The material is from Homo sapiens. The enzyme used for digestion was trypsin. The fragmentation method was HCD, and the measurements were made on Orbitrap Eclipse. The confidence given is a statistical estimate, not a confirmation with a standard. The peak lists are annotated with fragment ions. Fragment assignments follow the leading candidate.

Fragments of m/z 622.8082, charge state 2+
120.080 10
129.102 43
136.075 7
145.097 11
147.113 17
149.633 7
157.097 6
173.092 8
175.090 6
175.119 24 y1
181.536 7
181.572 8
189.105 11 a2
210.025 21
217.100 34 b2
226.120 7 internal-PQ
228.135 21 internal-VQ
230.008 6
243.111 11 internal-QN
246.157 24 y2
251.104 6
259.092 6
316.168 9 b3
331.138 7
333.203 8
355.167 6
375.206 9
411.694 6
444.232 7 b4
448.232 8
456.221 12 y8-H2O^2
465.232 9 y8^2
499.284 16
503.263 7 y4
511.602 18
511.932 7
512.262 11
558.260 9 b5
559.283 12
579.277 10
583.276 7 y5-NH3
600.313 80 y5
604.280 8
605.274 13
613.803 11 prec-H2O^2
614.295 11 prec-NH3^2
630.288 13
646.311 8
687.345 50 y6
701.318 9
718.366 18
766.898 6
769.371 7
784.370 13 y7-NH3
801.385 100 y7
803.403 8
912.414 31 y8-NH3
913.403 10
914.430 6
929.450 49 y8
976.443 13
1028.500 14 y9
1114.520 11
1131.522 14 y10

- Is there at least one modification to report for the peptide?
  No.

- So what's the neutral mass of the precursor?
  1243.602 Da, found by subtracting 1.00728 from the m/z and multiplying the difference by 2.

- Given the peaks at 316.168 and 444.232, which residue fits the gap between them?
  Gap of 128.064 observed, consistent with residue mass 128.059 for glutamine (Q).

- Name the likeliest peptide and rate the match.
  #1 LCVQNSPQEAR (prob. 0.99)